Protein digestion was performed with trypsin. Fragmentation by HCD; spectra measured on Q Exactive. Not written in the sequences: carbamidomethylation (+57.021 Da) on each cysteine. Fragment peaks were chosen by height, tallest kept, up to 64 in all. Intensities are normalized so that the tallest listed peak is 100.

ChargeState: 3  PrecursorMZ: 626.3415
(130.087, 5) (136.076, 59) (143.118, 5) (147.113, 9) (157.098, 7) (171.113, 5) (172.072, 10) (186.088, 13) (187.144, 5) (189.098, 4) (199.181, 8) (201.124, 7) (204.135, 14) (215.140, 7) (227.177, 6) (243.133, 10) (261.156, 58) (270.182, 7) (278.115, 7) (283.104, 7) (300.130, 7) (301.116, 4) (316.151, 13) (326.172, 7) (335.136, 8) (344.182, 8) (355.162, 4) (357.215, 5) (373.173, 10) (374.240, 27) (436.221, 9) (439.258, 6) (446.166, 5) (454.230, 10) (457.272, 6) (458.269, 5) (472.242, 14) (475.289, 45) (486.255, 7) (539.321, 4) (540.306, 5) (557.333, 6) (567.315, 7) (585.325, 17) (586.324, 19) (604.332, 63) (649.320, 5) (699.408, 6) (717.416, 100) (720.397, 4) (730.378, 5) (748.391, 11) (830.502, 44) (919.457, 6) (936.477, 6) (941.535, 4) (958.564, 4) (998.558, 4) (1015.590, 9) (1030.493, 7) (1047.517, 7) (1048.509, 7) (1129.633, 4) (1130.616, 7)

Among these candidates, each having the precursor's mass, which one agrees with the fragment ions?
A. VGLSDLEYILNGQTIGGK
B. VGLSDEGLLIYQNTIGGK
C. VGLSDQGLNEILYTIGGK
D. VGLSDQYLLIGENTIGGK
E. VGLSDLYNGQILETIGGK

Select E (VGLSDLYNGQILETIGGK). b and y ions matched to peaks: 10 for A, 9 for B, 9 for C, 9 for D and 19 for E.

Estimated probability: 0.99
What each peak is: 147.113 y1+ | 204.135 y2+ | 261.156 y3+ | 374.240 y4+ | 475.289 y5+ | 604.332 y6+ | 717.416 y7+ | 830.502 y8+ | 958.564 y9+ | 1015.590 y10+ | 1129.633 y11+ | 157.098 b2+ | 270.182 b3+ | 357.215 b4+ | 472.242 b5+ | 585.325 b6+ | 748.391 b7+ | 919.457 b9+ | 1047.517 b10+ | 130.087 y1-NH3+ | 586.324 y6-H2O+ | 699.408 y7-H2O+ | 941.535 y9-NH3+ | 998.558 y10-NH3+ | 454.230 b5-H2O+ | 567.315 b6-H2O+ | 730.378 b7-H2O+ | 1030.493 b10-NH3+ | 557.333 a6+ | 720.397 a7+ | 143.118 GL-CO internal | 171.113 GL internal | 172.072 NG internal | 186.088 GQ internal | 187.144 TI-CO internal | 199.181 IL-CO internal | 201.124 LS internal | 215.140 TI internal | 227.177 IL internal | 243.133 LE internal | 278.115 YN internal | 300.130 NGQ internal | 316.151 LSD internal | 326.172 LET-H2O internal | 335.136 YNG internal | 344.182 LET internal | 373.173 GLSD internal | 136.076 Imm-Y